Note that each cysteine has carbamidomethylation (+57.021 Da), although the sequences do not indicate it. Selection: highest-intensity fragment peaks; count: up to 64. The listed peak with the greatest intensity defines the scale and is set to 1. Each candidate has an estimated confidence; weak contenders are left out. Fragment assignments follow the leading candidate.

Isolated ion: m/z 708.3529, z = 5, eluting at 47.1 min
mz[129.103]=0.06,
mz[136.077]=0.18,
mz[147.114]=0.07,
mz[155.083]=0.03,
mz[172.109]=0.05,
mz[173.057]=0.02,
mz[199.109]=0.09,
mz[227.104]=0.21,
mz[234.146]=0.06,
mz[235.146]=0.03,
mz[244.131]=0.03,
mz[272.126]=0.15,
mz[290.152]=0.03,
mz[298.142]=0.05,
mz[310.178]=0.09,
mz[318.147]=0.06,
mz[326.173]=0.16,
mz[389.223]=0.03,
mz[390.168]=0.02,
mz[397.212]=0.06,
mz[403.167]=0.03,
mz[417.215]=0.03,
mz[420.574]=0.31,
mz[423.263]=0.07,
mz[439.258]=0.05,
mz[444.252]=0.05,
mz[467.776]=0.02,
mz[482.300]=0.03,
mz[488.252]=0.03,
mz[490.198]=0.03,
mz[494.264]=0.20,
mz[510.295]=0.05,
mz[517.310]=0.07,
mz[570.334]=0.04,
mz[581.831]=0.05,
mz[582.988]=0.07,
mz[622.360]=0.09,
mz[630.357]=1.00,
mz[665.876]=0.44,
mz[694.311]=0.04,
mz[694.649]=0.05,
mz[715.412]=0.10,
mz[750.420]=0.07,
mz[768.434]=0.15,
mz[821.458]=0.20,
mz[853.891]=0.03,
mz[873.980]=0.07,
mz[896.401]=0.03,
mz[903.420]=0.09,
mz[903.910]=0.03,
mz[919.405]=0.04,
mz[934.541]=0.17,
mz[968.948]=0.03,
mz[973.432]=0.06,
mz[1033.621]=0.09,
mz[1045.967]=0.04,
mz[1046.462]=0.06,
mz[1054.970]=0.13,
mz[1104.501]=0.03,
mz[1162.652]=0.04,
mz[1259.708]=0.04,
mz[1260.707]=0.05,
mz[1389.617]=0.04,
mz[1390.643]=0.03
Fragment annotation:
147.114 y1 +K
234.146 y2 +S
397.212 y3 +Y
199.109 y3++
494.264 y4 +P
622.360 y5 +K
750.420 y6 +Q
821.458 y7 +A
934.541 y8 +L
467.776 y8++
517.310 y9++ +V
1162.652 y10 +E
581.831 y10++
1259.708 y11 +P
630.357 y11++
420.574 y11+++
665.876 y12++ +A
444.252 y12+++
715.412 y13++ +V
873.980 y16++ +PGY
582.988 y16+++
129.103 y1-H2O
155.083 int(PG)
227.104 int(PE)
244.131 int(GSV)
298.142 int(APE)
318.147 int(PGY)
326.173 int(PEV)
389.223 int(KPY)
417.215 int(PGYV)
439.258 int(PEVL)
488.252 int(PGYVA)
510.295 int(PEVLA)
136.077 imm Y
1260.707 y11 isotope
Peptide: GLSKMEDPGSVLSTACGTPGYVAPEVLAQKPYSK, 90%
PTMs: only the fixed ones
Calculated mass: 3536.7531 Da
Error: -7.1 ppm
Source protein: Calcium/calmodulin-dependent protein kinase type 1 (CAMK1, Q14012)
Stretches of unproven order: G1-T18, P19-Y21

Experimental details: Organism of origin: Homo sapiens. Note that fragmentation was by HCD.